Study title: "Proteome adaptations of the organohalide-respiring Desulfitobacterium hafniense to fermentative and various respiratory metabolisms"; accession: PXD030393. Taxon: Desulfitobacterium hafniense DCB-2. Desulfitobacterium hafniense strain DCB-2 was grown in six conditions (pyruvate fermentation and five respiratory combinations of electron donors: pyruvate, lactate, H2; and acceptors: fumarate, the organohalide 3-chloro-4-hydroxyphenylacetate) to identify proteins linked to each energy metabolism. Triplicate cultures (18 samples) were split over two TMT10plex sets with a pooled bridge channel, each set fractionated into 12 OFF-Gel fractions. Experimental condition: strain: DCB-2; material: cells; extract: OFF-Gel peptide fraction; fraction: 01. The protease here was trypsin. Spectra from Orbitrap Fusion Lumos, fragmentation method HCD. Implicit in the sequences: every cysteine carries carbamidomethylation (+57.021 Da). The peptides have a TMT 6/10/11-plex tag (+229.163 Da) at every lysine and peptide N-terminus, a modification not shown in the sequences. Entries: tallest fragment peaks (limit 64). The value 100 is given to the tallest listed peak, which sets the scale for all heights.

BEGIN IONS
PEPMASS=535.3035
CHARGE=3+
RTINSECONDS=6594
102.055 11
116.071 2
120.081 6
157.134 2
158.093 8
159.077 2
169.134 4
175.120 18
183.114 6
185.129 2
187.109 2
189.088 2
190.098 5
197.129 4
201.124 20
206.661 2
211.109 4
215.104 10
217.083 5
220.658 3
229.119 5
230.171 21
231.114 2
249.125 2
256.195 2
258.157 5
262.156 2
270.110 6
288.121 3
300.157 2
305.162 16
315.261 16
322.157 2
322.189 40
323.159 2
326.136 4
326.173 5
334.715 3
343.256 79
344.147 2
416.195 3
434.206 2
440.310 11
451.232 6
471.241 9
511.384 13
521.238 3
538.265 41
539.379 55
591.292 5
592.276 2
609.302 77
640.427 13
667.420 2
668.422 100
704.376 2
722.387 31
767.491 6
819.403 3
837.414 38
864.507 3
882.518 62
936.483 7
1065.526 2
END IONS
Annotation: 668.42 (b4), 343.26 (b1), 609.30 (y5), 882.52 (b6), 539.38 (b3), 538.27 (y4), 322.19 (y2), 837.41 (y7), 722.39 (y6), 230.17 (tag ion), 201.12 (int. VE-CO), 175.12 (y1), 305.16 (y2-NH3), 315.26 (a1), 640.43 (a4), 511.38 (a3), 102.06 (imm(E)), 440.31 (b2), 215.10 (int. VD), 158.09 (y1-NH3), 936.48 (y8), 120.08 (imm(F)), 767.49 (b5), 451.23 (y3), 270.11 (int. ASE-H2O), 591.29 (y5-H2O), 229.12 (int. VE), 217.08 (int. SE), 326.17 (int. PVE), 326.14 (int. EVD-H2O), 169.13 (int. PV-CO), 197.13 (int. PV), 211.11 (int. VE-H2O), 521.24 (y4-NH3), 288.12 (int. ASE), 819.40 (y7-H2O), 864.51 (b6-H2O), 344.15 (int. EVD), 157.13 (int. IA-CO), 300.16 (int. DIA), 592.28 (y5-NH3), 187.11 (int. VD-CO), 704.38 (y6-H2O), 185.13 (int. IA), 159.08 (int. AS), 189.09 (int. SE-CO), 1065.53 (y9), 434.21 (y3-NH3)
Call: LPVEVDIASEFR (99%)
Modified residues: only the fixed ones
Matched intensity: 94%
Bond coverage: 11 of 11
Protein match: Glutamine--fructose-6-phosphate aminotransferase [isomerizing] (glmS, B8FX13)